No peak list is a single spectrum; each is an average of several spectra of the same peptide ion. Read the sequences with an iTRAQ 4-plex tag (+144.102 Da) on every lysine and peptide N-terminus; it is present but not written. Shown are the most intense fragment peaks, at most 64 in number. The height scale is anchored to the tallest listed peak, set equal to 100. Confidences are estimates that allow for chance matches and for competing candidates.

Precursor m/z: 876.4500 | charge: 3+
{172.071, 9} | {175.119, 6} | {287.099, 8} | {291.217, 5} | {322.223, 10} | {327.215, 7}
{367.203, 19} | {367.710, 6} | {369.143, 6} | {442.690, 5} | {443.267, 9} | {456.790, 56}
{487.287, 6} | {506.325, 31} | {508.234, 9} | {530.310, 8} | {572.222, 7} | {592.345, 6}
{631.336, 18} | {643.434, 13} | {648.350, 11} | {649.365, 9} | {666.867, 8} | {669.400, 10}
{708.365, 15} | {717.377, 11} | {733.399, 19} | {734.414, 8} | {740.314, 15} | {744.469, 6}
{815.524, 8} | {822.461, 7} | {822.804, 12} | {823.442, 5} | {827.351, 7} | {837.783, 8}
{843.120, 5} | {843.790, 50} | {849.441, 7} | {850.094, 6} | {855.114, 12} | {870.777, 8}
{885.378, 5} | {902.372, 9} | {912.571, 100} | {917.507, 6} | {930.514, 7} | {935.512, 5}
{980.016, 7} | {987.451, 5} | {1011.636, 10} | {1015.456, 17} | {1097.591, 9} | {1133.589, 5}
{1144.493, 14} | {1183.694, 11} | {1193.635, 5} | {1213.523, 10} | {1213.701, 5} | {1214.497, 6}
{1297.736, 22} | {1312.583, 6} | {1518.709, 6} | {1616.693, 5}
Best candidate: S(+79.97)LM(+15.99)SVSGIESVNGDVPATPVKR, 98%
Mods: phosphorylation on S1 and oxidation on M3
Bonds covered: 13 of 21
From protein: RELT-like protein 1 (Rell1, Q8K2J7)
Residues: 245-266
Taxon: Mus musculus
Stretches of unproven order: S1-M3, S4-V5, S6-G7, S10-V11, G13-D14, P19-K21
Ion assignments:
- 172.07: int(NG)
- 175.12: y1+
- 287.10: int(NGD)
- 322.22: y4++
- 327.22: b2-H3PO4+
- 456.79: y7++
- 506.33: y8++
- 508.23: b3-CH4SO+
- 572.22: b3+
- 592.35: y10++
- 643.43: y4+
- 649.37: y11++
- 733.40: y13-H2O++
- 740.31: b5-H2O+
- 744.47: y5+
- 815.52: y6+
- 827.35: b6-H2O+
- 843.79: precursor-H3PO4+++
- 855.11: precursor-CH4SO+++
- 870.78: precursor-NH3+++
- 902.37: b7+
- 912.57: y7+
- 917.51: b8-H3PO4+
- 935.51: y17++
- 1011.64: y8+
- 1015.46: b8+
- 1133.59: b10-H3PO4+
- 1144.49: b9+
- 1183.69: y10+
- 1213.52: b10-H2O+
- 1297.74: y11+
- 1312.58: b11-H2O+
- 1518.71: b14-H3PO4+
- 1616.69: b14+

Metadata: The material is from Mus musculus. Note that fragmentation was by HCD.